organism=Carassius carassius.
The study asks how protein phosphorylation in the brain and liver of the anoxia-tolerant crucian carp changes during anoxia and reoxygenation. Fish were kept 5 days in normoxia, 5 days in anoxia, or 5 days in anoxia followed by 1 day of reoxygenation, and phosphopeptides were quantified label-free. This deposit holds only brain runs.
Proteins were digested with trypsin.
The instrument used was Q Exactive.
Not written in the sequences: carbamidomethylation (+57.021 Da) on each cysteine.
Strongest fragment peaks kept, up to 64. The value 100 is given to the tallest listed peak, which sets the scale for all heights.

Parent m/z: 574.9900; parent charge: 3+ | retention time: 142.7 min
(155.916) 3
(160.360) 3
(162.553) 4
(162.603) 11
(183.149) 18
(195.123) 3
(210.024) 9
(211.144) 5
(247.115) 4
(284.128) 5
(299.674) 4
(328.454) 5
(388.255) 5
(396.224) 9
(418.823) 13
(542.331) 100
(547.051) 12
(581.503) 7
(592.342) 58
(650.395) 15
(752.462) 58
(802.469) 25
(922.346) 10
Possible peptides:
1. LGS[+79.9663]PIAAPLAPIPGLQK, good, 90%
PTMs: phosphorylation on S3
Molecular formula: C77H132N19O23P
Mass error: +0.0 ppm
Matched intensity: 72%
Protein match: PDZ and LIM domain protein 4 (pdlim4, A0A6P6IY72)
Order taken from the database: L1-A10, P11-I12, P13-G14, L15-K17
Peak identities:
y3: 388.255
y5: 542.331
y7: 752.462
b7-H3PO4: 592.342
b9-H3PO4: 802.469
int PI-CO: 183.149
int PI: 211.144
int PGLQ: 396.224